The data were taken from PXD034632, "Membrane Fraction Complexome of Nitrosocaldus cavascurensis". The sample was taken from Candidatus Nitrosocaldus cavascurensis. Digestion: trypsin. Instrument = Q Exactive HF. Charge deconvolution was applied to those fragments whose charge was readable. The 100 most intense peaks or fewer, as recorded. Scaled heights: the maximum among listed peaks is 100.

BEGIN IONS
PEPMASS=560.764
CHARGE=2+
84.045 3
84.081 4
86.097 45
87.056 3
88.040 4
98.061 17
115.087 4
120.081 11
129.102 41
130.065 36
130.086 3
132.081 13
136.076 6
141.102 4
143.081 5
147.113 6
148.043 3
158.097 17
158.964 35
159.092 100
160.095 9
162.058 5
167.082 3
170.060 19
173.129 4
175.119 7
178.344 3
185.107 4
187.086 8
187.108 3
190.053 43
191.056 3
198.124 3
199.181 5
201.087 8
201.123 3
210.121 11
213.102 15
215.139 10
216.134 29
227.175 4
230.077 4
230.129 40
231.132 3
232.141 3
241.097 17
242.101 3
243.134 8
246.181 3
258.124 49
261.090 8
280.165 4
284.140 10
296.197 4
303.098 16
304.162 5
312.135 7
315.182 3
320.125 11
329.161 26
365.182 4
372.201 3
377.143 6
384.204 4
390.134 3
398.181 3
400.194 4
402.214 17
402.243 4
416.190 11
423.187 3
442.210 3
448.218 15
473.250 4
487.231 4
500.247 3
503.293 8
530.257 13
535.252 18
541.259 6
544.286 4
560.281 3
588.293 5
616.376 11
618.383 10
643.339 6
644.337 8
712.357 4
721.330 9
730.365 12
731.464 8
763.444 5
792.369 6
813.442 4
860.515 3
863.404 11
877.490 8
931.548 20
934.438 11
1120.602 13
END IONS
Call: WAAAWSKWD (firm)
Monoisotopic mass: 1119.5138 Da; Intensity explained: 34%; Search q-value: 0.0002; Protein match: Ammonia monooxygenase subunit A (amoA, A0A2I7UGI1); Stretches of unproven order: W8-D9
Peak annotations: imm. K-NH3 (84.08), imm. D (88.04), imm. W (159.09), imm. W 13C (160.10), a2 (230.13), a2 13C (231.13), b2 (258.12), y2 (320.13), b3 (329.16), a4 (372.20), internal-WSK-H2O (384.20), b4 (400.19), internal-WSK (402.21), internal-AAWS (416.19), y3 (448.22), internal-AWSK (473.25), y4 (535.25), internal-WSKW (588.29), y5 (721.33), y6 (792.37), y7 (863.40), y8 (934.44)